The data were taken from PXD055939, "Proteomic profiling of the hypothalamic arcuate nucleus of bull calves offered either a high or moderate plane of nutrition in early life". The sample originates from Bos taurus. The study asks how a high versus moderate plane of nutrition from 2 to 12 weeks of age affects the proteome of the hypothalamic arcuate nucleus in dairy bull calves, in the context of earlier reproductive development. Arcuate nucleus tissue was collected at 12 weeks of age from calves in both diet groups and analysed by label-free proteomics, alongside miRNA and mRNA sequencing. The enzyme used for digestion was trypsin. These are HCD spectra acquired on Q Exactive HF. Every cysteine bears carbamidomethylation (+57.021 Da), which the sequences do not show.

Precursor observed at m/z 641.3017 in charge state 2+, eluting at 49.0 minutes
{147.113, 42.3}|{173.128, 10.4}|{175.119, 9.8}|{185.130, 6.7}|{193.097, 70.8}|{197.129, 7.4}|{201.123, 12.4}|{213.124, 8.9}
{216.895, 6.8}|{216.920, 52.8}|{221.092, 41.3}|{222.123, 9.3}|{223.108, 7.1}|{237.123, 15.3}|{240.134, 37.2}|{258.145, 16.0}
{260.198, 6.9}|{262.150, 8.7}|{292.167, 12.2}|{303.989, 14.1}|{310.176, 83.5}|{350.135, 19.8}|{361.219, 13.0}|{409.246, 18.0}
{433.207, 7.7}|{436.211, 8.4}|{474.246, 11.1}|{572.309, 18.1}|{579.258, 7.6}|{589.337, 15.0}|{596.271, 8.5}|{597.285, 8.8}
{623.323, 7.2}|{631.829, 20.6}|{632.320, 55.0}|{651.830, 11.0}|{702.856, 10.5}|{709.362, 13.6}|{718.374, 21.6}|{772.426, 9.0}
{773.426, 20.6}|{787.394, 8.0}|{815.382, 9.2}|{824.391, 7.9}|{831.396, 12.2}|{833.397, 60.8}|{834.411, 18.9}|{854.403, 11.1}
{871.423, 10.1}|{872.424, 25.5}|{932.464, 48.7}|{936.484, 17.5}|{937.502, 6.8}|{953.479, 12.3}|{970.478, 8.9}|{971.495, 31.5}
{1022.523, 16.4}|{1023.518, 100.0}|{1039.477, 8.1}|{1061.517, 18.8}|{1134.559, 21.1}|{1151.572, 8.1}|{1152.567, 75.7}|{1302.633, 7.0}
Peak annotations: 175.119 = y1 | 193.097 = a2 | 221.092 = b2 | 262.150 = y2 | 350.135 = b3 | 361.219 = y3 | 572.309 = y5-NH3 | 589.337 = y5 | 718.374 = y6 | 815.382 = y7-H2O | 833.397 = y7 | 932.464 = y8 | 1061.517 = y9
Peptide: GYEVDEDIVSR (confidence 99%)
Protein's organism: Bos taurus
Probably co-isolated: KESYSIYVYK (2+), giving 147.113 = y1 | 258.145 = b2 | 310.176 = y2 | 409.246 = y3 | 772.426 = y6 | 871.423 = b7 | 1022.523 = y8